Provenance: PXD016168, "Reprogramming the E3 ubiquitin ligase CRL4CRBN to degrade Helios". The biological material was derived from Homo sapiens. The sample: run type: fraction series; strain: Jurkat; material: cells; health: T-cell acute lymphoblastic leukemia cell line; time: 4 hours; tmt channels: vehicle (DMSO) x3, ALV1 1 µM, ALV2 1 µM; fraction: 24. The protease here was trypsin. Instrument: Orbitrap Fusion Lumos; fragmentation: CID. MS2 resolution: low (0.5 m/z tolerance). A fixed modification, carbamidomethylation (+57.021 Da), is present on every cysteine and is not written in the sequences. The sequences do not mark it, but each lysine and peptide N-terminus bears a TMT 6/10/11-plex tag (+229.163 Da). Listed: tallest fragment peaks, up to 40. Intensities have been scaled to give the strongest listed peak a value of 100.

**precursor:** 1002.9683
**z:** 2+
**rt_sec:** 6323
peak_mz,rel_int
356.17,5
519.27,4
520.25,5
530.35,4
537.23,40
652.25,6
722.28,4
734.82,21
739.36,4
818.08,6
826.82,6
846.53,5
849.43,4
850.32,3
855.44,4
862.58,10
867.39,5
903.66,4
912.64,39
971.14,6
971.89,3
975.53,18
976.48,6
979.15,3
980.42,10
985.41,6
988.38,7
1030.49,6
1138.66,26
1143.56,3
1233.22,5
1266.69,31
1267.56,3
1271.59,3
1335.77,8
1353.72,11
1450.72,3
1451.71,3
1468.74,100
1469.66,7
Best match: HYGFQLYQSDPSGNY (0.99)
Calculated monoisotopic mass: 2003.9216 Da; Precursor mass error: +0.2 ppm; Intensity explained: 84%; Bonds covered: 10 of 14; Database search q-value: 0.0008; Organism: Homo sapiens; Precursor neutral mass: 2003.922 Da; Termini: one end was not made by the enzyme; Order not fixed by the main ion series: H1-Y2, G3-F4, P11-G13
Labelled peaks: 1468.74 -> b10 | 537.23 -> y5 | 912.64 -> b14^2 | 1266.69 -> b8 | 1138.66 -> b7 | 734.82 -> b10^2 | 975.53 -> b6 | 1353.72 -> b9 | 862.58 -> b5 | 1335.77 -> b9-H2O | 1469.66 -> b10 iso1 | 1030.49 -> y9 | 652.25 -> y6 | 976.48 -> b6 iso1 | 867.39 -> y8 | 520.25 -> y5-NH3 | 530.35 -> b2 | 519.27 -> y5-H2O | 855.44 -> b13^2 | 739.36 -> y7 | 849.43 -> y8-H2O | 722.28 -> y7-NH3 | 1143.56 -> y10 | 1450.72 -> b10-H2O | 1271.59 -> y11 | 1267.56 -> b8 iso1